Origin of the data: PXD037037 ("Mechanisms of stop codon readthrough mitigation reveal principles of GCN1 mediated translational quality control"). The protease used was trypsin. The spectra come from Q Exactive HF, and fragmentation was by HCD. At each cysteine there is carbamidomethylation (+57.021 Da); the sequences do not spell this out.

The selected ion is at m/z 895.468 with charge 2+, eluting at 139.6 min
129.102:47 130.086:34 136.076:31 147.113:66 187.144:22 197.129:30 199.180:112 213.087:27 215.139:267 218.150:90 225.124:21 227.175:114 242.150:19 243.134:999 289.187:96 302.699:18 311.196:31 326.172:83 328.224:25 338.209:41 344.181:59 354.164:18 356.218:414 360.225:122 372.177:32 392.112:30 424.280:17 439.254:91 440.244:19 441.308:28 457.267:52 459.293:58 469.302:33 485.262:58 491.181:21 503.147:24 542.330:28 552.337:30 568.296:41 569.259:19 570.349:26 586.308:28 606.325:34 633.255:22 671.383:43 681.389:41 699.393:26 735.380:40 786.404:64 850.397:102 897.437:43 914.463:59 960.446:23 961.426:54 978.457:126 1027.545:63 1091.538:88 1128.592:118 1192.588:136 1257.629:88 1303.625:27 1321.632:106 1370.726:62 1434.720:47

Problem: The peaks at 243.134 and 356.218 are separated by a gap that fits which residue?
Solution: A difference of 113.084 is observed; it matches leucine or isoleucine (L/I), residue mass 113.084.

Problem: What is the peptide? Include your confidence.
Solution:
- LEILETLQDEM(ox)VAAAK - 0.99

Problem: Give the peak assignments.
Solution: 129.102 (y1-H2O), 130.086 (y1-NH3), 147.113 (y1), 199.180 (internal-IL-CO), 215.139 (a2), 218.150 (y2), 225.124 (b2-H2O), 227.175 (internal-IL), 242.150 (internal-LQ), 243.134 (b2), 289.187 (y3), 326.172 (internal-LET-H2O), 328.224 (a3), 338.209 (b3-H2O), 344.181 (internal-LET), 356.218 (b3), 360.225 (y4), 392.112 (internal-DEM(ox)), 441.308 (a4), 457.267 (internal-ILET), 459.293 (y5), 469.302 (b4), 485.262 (internal-EILE), 491.181 (internal-DEM(ox)V), 542.330 (y6-CH4SO), 606.325 (y6), 699.393 (b6), 786.404 (y8-CH4SO), 850.397 (y8), 914.463 (y9-CH4SO), 960.446 (y9-H2O), 961.426 (y9-NH3), 978.457 (y9), 1027.545 (y10-CH4SO), 1091.538 (y10), 1128.592 (y11-CH4SO), 1192.588 (y11), 1257.629 (y12-CH4SO), 1303.625 (y12-H2O), 1321.632 (y12), 1370.726 (y13-CH4SO), 1434.720 (y13)

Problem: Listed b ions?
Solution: b2, b3, b4 and b6.

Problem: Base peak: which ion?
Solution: At m/z 243.134: b2, corresponding to the first 2 residues (LE), charge 1+.

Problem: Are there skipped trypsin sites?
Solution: None were missed.

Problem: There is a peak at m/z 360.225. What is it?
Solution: At m/z 360.225 the ion is y4, which denotes the last 4 residues (AAAK), charge 1+.